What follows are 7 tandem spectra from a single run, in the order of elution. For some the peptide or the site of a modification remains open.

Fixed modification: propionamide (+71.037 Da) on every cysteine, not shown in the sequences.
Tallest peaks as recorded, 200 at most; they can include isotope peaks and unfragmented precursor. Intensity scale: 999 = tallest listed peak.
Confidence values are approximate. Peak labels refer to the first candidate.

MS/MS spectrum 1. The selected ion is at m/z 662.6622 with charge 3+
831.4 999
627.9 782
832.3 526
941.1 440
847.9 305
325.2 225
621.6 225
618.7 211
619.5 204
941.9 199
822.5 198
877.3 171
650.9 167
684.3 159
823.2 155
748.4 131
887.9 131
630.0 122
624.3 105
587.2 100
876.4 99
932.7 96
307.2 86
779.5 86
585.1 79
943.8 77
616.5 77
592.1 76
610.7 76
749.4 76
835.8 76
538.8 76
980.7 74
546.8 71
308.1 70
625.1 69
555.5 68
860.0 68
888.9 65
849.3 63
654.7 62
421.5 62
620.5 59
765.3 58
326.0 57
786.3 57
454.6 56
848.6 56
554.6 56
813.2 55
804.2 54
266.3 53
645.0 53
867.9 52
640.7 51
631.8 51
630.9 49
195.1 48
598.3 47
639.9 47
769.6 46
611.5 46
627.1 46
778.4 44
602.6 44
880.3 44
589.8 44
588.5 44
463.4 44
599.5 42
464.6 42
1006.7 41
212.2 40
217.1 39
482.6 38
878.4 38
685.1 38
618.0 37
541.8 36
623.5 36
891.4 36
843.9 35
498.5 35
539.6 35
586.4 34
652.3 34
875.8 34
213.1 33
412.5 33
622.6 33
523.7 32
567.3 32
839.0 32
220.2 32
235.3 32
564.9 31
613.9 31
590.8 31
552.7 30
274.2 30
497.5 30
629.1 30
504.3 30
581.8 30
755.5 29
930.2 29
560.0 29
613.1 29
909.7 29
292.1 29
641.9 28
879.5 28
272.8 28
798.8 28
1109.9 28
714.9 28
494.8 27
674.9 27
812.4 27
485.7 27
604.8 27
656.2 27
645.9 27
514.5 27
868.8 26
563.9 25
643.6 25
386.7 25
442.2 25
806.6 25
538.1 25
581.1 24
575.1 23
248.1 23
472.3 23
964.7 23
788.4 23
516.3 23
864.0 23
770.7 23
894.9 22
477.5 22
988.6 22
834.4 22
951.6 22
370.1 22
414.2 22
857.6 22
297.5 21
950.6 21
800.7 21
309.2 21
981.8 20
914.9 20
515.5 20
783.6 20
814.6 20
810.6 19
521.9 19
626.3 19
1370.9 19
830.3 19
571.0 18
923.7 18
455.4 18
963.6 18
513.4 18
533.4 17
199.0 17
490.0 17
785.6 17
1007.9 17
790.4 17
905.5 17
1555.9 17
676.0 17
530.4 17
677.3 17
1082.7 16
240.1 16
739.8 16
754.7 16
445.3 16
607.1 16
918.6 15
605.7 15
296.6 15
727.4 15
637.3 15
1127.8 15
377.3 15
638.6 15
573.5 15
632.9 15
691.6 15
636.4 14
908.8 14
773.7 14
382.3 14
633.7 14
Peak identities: 831.4 [y(15)++], 627.9 [b(17)+++], 941.1 [b(17)++], 847.9 [b(15)++], 325.2 [b(3)+], 822.5 [y(15)-H2O++], 877.3 [y(8)+], 684.3 [b(12)++], 887.9 [y(16)++], 876.4 [b(16)++], 307.2 [b(3)-H2O+], 980.7 [b(9)+], 212.2 [b(2)+], 878.4 [y(8)+ 13C], 292.1 [y(3)+], 981.8 [b(9)+ 13C]
Top candidate: NPLPSKETIEQ(+0.98)EKQAGES (60%); else NPLPSKETIEQEKQ(+0.98)AGES (30%)
Positional isomers that this scan does not fully resolve.

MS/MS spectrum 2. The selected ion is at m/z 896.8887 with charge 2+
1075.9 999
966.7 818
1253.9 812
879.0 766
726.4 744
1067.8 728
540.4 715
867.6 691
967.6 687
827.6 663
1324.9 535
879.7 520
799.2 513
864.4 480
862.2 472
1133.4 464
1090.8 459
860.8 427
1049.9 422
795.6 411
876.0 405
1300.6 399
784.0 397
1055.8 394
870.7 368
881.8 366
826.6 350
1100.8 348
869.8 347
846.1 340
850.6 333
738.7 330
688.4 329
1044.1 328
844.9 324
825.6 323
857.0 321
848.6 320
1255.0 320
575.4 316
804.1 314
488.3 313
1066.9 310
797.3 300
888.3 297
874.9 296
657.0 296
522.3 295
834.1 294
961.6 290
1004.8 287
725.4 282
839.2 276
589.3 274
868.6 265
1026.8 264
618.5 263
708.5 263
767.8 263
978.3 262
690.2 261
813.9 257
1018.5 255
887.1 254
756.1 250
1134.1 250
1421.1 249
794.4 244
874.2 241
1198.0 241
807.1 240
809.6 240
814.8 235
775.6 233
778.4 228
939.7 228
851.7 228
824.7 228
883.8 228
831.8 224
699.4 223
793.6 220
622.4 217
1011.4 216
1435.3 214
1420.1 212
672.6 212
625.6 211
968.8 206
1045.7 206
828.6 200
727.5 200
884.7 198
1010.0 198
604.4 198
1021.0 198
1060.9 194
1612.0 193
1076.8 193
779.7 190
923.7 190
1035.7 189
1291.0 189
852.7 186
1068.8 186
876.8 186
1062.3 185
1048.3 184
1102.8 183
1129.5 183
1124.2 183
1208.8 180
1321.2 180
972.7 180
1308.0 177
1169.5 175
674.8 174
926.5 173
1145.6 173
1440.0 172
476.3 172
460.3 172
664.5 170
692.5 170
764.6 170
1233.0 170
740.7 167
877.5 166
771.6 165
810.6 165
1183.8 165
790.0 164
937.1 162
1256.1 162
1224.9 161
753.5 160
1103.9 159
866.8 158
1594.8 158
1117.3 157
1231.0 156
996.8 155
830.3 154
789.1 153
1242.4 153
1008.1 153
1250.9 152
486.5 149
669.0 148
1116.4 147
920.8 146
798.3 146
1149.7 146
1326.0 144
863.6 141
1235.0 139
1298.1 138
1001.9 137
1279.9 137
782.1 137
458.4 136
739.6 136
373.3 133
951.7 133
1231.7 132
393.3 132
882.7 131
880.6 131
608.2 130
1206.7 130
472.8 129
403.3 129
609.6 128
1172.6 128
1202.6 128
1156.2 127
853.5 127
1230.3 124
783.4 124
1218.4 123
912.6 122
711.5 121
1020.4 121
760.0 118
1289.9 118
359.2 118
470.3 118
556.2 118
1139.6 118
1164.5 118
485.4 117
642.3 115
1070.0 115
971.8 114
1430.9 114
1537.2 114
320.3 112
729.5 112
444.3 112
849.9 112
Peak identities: 966.7 [b(8)+], 1253.9 [b(10)+], 726.4 [y(6)+], 1067.8 [b(9)+], 540.4 [y(5)+], 867.6 [b(7)+], 827.6 [y(7)+], 1324.9 [b(11)+], 1055.8 [y(9)+], 738.7 [b(6)+], 1255.0 [b(10)+ 13C], 575.4 [b(5)+], 888.3 [p-H2O++], 868.6 [b(7)+ 13C], 708.5 [y(6)-H2O+], 828.6 [y(7)+ 13C], 727.5 [y(6)+ 13C], 1612.0 [b(14)+], 1068.8 [b(9)+ 13C], 1326.0 [b(11)+ 13C], 739.6 [b(6)+ 13C], 1430.9 [y(12)+]
Top candidate: AKYPDYEVTWAN(+0.98)DGY (95%)

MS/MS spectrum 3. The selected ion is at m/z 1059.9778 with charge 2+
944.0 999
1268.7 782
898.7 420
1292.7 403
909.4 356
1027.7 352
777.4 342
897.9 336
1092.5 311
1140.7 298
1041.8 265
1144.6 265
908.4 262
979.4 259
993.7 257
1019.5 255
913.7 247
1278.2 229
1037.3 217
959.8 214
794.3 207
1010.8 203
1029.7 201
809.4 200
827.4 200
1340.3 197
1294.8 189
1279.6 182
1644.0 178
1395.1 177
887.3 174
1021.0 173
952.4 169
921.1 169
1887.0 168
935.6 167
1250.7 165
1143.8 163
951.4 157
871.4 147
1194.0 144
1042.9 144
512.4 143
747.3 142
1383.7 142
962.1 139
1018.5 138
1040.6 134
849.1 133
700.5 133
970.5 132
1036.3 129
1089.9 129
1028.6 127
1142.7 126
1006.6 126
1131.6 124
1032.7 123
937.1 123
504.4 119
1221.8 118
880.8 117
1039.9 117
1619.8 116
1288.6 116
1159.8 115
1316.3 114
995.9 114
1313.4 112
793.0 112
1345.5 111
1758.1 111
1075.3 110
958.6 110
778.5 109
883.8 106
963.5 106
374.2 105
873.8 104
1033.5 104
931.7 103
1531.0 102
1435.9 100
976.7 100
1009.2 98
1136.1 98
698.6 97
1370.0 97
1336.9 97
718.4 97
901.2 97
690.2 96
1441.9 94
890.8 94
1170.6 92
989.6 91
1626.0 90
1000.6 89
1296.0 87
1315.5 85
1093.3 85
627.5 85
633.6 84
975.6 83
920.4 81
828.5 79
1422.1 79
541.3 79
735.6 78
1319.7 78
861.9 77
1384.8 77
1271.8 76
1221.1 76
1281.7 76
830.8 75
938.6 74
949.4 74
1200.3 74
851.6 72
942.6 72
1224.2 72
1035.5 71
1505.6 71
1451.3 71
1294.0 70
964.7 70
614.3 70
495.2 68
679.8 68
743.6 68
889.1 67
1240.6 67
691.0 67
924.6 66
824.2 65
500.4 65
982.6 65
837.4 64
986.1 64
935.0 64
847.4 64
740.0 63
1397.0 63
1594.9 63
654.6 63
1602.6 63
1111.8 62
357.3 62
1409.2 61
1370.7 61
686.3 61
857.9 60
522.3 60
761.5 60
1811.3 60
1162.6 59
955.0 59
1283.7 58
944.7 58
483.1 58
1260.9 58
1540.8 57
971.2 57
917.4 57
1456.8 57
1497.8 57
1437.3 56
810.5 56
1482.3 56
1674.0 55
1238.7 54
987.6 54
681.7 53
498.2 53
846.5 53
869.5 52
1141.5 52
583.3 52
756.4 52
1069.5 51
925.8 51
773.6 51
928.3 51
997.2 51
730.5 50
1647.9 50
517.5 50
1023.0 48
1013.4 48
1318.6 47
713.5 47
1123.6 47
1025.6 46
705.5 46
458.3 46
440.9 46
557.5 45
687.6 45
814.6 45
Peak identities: 1268.7 [b(12)+], 898.7 [b(9)+], 1292.7 [y(11)+], 1027.7 [b(10)+], 1092.5 [y(9)+], 1140.7 [b(11)+], 979.4 [y(8)+], 809.4 [b(8)-H2O+], 827.4 [b(8)+], 1644.0 [b(15)+], 1887.0 [b(17)+], 1250.7 [b(12)-H2O+], 1383.7 [b(13)+], 1028.6 [b(10)+ 13C], 1221.8 [y(10)+], 1619.8 [y(14)+], 1758.1 [b(16)+], 698.6 [b(7)+], 718.4 [y(6)-H2O+], 1093.3 [y(9)+ 13C], 828.5 [b(8)+ 13C], 1384.8 [b(13)+ 13C], 851.6 [y(7)+], 500.4 [b(5)+], 1141.5 [b(11)+ 13C], 1123.6 [b(11)-NH3+], 458.3 [y(4)-H2O+]
Top candidate: SLGQNPTEAELQDM(+15.99)INEVD (99%)

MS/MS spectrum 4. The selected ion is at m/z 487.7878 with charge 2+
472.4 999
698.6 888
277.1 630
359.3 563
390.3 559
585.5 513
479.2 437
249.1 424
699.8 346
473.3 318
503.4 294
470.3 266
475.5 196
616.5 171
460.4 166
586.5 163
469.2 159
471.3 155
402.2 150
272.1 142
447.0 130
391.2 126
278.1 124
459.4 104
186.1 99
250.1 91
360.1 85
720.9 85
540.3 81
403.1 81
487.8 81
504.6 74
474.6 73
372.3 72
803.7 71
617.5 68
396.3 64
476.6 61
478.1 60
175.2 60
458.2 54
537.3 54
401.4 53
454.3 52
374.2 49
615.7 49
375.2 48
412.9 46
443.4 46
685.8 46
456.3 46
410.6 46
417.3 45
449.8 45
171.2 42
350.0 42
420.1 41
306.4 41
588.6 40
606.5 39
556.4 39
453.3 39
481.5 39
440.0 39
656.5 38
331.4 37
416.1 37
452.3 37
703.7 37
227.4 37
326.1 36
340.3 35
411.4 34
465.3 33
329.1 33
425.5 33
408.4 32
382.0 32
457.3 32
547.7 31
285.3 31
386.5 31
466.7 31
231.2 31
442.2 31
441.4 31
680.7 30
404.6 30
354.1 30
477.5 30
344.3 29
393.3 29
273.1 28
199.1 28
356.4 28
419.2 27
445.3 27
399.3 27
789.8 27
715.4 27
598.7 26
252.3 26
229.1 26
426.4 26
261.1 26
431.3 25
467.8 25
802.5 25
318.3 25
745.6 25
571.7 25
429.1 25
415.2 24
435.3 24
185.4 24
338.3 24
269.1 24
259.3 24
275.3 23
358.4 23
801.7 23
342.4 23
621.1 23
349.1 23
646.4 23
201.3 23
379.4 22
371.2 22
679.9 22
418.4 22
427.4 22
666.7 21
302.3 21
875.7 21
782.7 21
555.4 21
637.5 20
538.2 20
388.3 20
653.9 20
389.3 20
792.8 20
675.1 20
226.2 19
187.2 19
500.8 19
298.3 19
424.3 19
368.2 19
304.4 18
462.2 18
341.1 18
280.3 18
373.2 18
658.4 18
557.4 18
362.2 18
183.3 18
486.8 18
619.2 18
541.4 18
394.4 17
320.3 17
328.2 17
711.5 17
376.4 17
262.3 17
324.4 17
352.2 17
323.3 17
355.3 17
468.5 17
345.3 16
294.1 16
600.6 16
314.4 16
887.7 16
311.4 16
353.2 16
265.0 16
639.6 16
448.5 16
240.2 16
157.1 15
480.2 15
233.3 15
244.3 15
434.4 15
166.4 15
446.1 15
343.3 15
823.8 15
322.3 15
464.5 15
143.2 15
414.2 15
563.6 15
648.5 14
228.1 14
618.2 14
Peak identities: 472.4 [y(4)+], 698.6 [y(6)+], 277.1 [b(2)+], 359.3 [y(3)+], 390.3 [b(3)+], 585.5 [y(5)+], 479.2 [p-H2O++], 249.1 [a(2)+], 699.8 [y(6)+ 13C], 473.3 [y(4)+ 13C], 503.4 [b(4)+], 616.5 [b(5)+], 586.5 [y(5)+ 13C], 391.2 [b(3)+ 13C], 360.1 [y(3)+ 13C], 504.6 [b(4)+ 13C], 372.3 [b(3)-H2O+], 617.5 [b(5)+ 13C], 175.2 [y(1)+], 373.2 [b(3)-H2O+ 13C]
Top candidate: FELILSPR (99%)

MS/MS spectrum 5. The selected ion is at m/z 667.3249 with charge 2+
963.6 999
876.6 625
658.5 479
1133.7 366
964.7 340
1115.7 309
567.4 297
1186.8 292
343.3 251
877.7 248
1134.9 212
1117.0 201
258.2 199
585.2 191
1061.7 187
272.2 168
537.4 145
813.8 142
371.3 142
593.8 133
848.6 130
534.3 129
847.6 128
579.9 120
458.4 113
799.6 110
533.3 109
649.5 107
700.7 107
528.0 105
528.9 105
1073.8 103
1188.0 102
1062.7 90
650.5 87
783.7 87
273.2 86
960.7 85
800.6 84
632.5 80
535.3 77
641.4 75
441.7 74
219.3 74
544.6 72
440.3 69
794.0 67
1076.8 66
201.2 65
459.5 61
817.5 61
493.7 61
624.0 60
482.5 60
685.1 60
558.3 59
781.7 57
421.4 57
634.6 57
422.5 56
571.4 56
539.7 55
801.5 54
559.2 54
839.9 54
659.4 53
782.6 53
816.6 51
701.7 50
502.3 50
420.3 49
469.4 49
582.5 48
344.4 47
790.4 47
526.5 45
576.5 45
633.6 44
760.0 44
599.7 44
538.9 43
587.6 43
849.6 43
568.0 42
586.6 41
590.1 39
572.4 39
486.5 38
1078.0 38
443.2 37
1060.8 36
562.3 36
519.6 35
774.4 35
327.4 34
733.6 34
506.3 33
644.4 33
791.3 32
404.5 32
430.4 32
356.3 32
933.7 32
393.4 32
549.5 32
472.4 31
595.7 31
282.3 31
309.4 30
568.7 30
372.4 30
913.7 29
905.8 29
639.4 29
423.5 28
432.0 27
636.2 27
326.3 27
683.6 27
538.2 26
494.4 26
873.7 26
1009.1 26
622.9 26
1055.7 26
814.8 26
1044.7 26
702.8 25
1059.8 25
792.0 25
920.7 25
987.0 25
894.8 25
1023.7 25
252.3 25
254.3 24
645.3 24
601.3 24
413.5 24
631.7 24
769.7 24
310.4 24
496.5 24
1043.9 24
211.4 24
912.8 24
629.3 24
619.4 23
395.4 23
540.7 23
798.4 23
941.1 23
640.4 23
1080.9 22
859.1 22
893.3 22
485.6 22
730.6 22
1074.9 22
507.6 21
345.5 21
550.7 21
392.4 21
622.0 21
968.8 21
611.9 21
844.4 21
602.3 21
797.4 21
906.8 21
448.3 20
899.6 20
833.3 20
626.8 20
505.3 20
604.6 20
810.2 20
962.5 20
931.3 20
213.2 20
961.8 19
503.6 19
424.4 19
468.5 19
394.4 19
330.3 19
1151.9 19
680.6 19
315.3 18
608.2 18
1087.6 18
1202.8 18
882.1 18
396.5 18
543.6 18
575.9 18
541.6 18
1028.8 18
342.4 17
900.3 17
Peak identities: 963.6 [y(8)+], 876.6 [y(7)+], 658.5 [p-H2O++], 1133.7 [y(10)+], 964.7 [y(8)+ 13C], 1115.7 [b(10)+], 567.4 [y(10)++], 1186.8 [b(11)+], 343.3 [a(4)+], 877.7 [y(7)+ 13C], 1134.9 [y(10)+ 13C], 258.2 [b(3)+], 537.4 [b(6)-H2O+], 371.3 [b(4)+], 458.4 [b(5)+], 1188.0 [b(11)+ 13C], 632.5 [y(5)+], 219.3 [y(2)+], 372.4 [b(4)+ 13C], 538.2 [b(6)-H2O+ 13C]
Top candidate: SLGISPFHEFAE (99%)

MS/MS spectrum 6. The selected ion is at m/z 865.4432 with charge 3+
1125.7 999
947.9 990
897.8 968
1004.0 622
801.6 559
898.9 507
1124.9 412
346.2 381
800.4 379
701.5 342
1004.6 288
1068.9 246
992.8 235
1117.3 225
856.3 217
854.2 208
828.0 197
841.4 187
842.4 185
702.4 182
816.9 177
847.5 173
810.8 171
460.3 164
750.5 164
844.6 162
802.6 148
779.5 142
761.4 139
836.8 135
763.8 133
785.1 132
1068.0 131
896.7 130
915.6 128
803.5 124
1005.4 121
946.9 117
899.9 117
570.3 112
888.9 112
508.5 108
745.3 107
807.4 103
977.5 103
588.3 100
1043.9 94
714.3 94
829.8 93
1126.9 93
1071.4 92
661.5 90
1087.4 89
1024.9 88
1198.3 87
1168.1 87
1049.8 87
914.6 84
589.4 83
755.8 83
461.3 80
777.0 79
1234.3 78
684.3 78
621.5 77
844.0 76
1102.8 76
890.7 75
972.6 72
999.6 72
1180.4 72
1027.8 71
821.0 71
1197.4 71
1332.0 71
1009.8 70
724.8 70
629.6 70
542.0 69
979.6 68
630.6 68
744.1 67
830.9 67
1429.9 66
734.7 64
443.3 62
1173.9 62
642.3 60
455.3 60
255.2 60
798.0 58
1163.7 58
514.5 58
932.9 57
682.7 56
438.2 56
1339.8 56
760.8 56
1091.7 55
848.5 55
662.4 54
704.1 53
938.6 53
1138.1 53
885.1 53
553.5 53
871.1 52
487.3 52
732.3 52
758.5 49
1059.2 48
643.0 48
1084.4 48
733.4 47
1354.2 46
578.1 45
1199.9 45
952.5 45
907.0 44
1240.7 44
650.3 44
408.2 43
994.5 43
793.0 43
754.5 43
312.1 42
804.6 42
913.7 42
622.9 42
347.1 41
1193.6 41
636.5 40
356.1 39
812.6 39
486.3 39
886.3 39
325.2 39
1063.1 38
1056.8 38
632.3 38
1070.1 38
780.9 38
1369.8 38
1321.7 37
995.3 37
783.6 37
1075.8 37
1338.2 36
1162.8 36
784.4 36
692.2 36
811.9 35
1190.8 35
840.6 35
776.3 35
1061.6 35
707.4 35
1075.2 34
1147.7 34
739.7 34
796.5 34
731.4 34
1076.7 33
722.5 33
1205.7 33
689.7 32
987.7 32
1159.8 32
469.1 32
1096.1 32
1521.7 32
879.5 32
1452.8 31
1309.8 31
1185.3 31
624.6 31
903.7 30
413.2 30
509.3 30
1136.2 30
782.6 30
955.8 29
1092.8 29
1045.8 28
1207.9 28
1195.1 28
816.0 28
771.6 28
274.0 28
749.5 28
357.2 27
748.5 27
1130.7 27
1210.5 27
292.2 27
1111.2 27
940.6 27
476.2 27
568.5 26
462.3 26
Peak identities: 947.9 [b(16)++], 897.8 [b(15)++], 1004.0 [b(17)++], 1124.9 [b(19)++], 346.2 [y(3)+], 800.4 [y(7)+], 701.5 [y(6)+], 841.4 [b(14)++], 702.4 [y(6)+ 13C], 460.3 [y(4)+], 785.1 [b(13)++], 1068.0 [b(18)++], 896.7 [y(15)++], 570.3 [y(5)-H2O+], 508.5 [b(9)++], 588.3 [y(5)+], 732.3 [b(6)+], 486.3 [b(4)+]
Top candidate: KN(+0.98)EIM(+15.99)VAPDKDYFLIVIQNPTE (90%)

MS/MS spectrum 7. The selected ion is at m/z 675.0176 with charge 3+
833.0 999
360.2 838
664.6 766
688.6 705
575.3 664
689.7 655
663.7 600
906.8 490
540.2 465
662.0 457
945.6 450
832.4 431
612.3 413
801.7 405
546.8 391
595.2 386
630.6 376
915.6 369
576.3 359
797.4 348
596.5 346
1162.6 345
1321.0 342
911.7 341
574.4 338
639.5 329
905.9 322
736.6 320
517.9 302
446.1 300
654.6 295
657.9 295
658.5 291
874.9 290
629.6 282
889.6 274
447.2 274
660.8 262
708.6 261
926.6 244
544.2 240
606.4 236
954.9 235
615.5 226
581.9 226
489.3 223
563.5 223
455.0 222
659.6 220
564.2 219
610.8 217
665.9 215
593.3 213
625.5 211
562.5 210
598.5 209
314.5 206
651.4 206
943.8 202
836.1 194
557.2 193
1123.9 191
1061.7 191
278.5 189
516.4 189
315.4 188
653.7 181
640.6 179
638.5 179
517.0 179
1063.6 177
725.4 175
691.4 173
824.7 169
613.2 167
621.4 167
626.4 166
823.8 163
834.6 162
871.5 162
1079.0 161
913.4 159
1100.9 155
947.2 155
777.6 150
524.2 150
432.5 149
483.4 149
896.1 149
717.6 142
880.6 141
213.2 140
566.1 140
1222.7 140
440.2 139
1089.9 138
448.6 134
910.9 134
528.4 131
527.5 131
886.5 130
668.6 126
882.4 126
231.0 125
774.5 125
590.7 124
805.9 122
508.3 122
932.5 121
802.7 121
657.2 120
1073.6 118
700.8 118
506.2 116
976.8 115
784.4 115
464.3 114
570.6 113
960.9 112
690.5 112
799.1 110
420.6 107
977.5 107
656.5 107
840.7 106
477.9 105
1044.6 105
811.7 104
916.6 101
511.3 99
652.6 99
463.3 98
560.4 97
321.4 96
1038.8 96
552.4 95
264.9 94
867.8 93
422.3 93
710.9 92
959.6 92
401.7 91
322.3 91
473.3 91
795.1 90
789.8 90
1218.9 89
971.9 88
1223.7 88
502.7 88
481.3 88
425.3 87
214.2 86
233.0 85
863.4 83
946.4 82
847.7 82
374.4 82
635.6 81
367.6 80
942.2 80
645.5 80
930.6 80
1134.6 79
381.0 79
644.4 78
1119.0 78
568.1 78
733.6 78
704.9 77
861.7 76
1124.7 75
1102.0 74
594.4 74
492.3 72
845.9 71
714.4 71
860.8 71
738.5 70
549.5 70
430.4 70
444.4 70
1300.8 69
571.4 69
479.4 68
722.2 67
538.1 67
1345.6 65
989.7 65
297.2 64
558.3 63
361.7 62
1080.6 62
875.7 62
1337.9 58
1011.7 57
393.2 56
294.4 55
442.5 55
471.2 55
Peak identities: 360.2 [b(3)+], 688.6 [y(6)+], 575.3 [y(5)+], 540.2 [y(9)++], 945.6 [b(9)+], 832.4 [y(15)++], 612.3 [b(11)++], 801.7 [y(7)+], 915.6 [y(8)+], 905.9 [y(16)++], 654.6 [y(11)++], 629.6 [b(6)+], 213.2 [b(2)+], 1222.7 [b(11)+], 668.6 [b(12)++], 802.7 [y(7)+ 13C], 916.6 [y(8)+ 13C], 789.8 [b(14)++], 1223.7 [b(11)+ 13C]
Top candidate: VLFPGN(+0.98)STQYNILEGLEK (70%); else VLFPGNSTQ(+0.98)YNILEGLEK (20%)
Positional isomers that this scan does not fully resolve.

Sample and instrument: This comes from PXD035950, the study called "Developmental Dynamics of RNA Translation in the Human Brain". Sample source (organism): Homo sapiens. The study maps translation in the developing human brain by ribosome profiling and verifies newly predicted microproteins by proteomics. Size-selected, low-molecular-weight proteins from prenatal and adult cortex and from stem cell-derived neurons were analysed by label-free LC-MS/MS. The sample: material: neurons. The protein sample was treated with trypsin for digestion. Fragmentation by CID; spectra measured on LTQ Orbitrap Velos. Fragment masses are of low resolution, good to about 0.5 m/z.